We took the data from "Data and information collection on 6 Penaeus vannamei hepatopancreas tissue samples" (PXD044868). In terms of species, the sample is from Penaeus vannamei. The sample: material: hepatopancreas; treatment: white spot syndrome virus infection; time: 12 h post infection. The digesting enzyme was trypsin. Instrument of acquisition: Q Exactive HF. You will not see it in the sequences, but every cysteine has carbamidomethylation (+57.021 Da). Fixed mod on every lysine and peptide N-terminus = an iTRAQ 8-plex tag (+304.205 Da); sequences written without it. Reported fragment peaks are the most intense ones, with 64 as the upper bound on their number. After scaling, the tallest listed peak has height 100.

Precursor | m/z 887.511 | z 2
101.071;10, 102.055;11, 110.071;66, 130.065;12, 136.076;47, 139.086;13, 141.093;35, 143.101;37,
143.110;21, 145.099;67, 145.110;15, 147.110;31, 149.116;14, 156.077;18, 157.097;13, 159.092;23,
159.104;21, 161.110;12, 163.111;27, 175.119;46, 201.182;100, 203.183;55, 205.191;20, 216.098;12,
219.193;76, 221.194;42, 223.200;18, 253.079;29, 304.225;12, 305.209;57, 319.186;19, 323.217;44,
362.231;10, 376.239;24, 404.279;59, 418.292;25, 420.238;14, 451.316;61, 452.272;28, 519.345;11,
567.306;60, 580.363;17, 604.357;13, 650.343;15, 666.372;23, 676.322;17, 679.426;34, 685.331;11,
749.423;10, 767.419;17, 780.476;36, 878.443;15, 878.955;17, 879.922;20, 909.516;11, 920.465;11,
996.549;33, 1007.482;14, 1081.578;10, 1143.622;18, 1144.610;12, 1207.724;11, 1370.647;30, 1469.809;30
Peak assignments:
ion	m/z
y1 +K	451.316
y2 +E	580.363
y4 +SI	780.476
y8	1207.724
y8++	604.357
b2 +FD	567.306
b3 +V	666.372
b4 +T	767.419
b7 +INS	1081.578
E immonium	102.055
intact tag	305.209
Shortlist:
1. FDVTINSIEK: 90%
Modified residues: only the fixed ones
Chemical formula: C66[13C]14H132N18[15N]2O24
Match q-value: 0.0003
Protein match: Ribosomal protein S24 (C7M84_020799, A0A423SB40)
Residues: 79-88
Neutral mass: 1773.007 Da